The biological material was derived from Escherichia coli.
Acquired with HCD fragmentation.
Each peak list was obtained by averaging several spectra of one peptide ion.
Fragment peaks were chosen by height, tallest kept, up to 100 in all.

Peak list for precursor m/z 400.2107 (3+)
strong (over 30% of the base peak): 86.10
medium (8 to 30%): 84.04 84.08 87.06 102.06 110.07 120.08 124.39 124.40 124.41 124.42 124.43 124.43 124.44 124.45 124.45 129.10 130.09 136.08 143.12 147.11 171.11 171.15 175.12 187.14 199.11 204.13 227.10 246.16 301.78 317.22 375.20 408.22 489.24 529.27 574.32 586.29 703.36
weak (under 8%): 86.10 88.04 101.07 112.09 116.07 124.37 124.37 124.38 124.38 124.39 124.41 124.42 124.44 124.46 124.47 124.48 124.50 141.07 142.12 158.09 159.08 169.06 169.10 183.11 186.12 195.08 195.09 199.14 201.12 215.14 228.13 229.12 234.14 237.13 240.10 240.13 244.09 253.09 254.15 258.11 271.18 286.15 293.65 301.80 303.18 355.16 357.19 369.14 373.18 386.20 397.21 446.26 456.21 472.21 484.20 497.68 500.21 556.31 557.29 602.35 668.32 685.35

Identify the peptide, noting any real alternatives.
ITGINNPNEAR (prob. 0.99)

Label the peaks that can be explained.
84.04: immonium E-H2O
86.10: immonium L/I
87.06: immonium N
102.06: immonium E
112.09: immonium R-NH3
158.09: y1-NH3
175.12: y1
187.14: a2
215.14: b2
246.16: y2
254.15: b3-H2O
293.65: y5 2+
357.19: y3-H2O
375.20: y3
386.20: internal-TGIN
472.21: y4-NH3
489.24: y4
586.29: y5